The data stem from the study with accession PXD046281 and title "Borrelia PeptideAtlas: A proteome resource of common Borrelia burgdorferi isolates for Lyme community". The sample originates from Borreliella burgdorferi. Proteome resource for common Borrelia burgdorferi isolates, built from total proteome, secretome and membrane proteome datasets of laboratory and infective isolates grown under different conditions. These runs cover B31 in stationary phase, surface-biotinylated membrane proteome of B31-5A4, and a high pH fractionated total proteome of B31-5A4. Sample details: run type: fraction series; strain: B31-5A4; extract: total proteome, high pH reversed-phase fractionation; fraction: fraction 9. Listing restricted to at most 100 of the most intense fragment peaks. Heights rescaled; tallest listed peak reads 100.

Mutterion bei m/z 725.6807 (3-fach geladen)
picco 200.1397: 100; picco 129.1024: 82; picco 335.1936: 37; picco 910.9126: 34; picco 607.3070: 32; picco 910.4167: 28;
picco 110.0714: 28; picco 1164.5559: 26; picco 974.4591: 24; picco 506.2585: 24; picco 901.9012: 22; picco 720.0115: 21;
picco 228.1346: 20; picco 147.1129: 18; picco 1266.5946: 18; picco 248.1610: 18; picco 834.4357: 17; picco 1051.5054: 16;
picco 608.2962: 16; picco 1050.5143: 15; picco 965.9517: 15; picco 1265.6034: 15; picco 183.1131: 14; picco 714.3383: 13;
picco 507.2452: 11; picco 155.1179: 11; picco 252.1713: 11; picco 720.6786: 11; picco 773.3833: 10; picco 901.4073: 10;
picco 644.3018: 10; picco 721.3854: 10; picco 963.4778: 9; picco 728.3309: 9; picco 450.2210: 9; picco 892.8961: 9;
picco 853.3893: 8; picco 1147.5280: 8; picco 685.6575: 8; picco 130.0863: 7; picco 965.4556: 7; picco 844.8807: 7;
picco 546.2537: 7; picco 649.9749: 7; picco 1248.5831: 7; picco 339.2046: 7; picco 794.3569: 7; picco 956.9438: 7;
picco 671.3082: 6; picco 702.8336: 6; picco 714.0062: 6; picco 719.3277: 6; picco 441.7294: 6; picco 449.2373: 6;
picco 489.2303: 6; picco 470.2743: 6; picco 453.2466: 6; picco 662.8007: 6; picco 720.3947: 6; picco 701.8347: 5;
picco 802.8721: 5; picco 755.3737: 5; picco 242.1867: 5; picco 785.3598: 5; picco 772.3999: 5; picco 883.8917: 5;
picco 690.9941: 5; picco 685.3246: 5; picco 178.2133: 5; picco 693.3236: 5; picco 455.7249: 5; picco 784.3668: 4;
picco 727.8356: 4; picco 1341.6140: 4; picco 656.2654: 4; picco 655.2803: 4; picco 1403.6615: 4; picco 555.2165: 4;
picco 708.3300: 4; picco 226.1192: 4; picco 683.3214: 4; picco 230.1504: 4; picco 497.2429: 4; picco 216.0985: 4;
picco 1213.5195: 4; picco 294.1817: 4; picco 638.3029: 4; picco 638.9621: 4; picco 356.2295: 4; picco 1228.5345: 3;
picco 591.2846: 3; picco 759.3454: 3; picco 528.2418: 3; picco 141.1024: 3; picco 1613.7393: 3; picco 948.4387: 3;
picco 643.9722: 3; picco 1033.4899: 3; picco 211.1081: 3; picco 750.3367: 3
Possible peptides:
* NLKNTSN[Deamidated]HTNSENLTGNSTK (98%)
Modifications: deamidation on N7
Error: +0.1 ppm
Matched intensity: 70%
Order not shown by the fragments: N1-L2
Matched peaks: 147.1129 y1 | 248.1610 y2 | 335.1936 y3 | 449.2373 y4 | 506.2585 y5 | 607.3070 y6 | 720.3947 y7 | 834.4357 y8 | 963.4778 y9 | 1050.5143 y10 | 1164.5559 y11 | 1265.6034 y12 | 701.8347 y13++ | 759.3454 y14++ | 802.8721 y15++ | 853.3893 y16++ | 974.4591 y18++ | 649.9749 y18+++ | 228.1346 b2 | 356.2295 b3 | 470.2743 b4 | 773.3833 b7 | 455.7249 b8++ | 1341.6140 b12 | 671.3082 b12++ | 728.3309 b13++ | 129.1024 y1-H2O | 130.0863 y1-NH3 | 230.1504 y2-H2O | 489.2303 y5-NH3 | 1033.4899 y10-NH3 | 1147.5280 y11-NH3 | 1248.5831 y12-NH3 | 693.3236 y13-NH3++ | 750.3367 y14-H2O++ | 794.3569 y15-NH3++ | 844.8807 y16-NH3++ | 901.4073 y17-H2O++ | 901.9012 y17-NH3++ | 965.4556 y18-H2O++ | 965.9517 y18-NH3++ | 211.1081 b2-NH3 | 339.2046 b3-NH3 | 453.2466 b4-NH3 | 755.3737 b7-H2O | 497.2429 b9-H2O++ | 662.8007 b12-NH3++ | 719.3277 b13-H2O++ | 200.1397 a2 | 720.0115 p-NH3+++ | 216.0985 internal NT | 242.1867 internal LK | 110.0714 imm H | 1051.5054 y10 iso1 | 1266.5946 y12 iso1